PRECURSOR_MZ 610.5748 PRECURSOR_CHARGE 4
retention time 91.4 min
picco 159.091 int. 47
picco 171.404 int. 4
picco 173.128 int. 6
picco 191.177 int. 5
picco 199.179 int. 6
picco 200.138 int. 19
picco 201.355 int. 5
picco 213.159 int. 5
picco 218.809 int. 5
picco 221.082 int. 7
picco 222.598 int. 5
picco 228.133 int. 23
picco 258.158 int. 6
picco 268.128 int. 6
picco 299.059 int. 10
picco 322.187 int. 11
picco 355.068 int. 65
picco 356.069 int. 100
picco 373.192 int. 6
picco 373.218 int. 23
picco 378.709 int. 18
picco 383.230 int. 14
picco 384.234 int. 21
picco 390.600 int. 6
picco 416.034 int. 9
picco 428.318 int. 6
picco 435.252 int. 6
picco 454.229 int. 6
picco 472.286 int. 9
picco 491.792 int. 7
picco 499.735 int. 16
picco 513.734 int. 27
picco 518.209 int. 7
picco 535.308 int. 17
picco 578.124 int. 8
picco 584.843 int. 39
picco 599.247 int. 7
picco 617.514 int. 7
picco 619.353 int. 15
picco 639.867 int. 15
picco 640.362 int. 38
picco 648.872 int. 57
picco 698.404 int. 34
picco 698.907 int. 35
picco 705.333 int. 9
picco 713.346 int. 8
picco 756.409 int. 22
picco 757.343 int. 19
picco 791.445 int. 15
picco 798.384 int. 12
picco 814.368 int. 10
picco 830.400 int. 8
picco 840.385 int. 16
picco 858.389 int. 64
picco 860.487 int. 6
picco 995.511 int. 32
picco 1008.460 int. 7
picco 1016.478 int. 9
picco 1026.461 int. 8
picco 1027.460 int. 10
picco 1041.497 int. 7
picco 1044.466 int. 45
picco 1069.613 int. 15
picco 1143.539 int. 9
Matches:
1. [Carbamidomethyl]-LREDEGTWVQVSLLHFVPTR, 0.40
2. LRE[Carbamidomethyl]DEGTWVQVSLLHFVPTR, 0.10
3. LREDE[Carbamidomethyl]GTWVQVSLLHFVPTR, 0.10
4. LRED[Carbamidomethyl]EGTWVQVSLLHFVPTR, 0.10
The site of the modification is ambiguous.
Marked peaks under the best match: W immonium (159.091), y4-NH3++ (228.133), y2-H2O (258.158), y3 (373.218), y6++ (378.709), y7++ (435.252), y4 (472.286), y8++ (491.792), b8-H2O++ (513.734), y9++ (535.308), y10++ (584.843), y5 (619.353), y11-H2O++ (639.867), y11-NH3++ (640.362), y11++ (648.872), y12++ (698.404), y12++ isotope (698.907), y6 (756.409), b6 (757.343), y13++ (791.445), a7 (830.400), b7-H2O (840.385), b7 (858.389), a8 (1016.478), b8-H2O (1026.461), b8-H2O isotope (1027.460), b8 (1044.466), y9 (1069.613), b9 (1143.539)

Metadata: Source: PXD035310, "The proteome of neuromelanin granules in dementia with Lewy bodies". The sample derives from Homo sapiens. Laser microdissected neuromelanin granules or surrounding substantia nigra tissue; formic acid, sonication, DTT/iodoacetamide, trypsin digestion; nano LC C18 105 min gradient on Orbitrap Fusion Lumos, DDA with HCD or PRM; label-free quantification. Cleaved with trypsin. How were the spectra acquired? On Orbitrap Fusion Lumos, using HCD.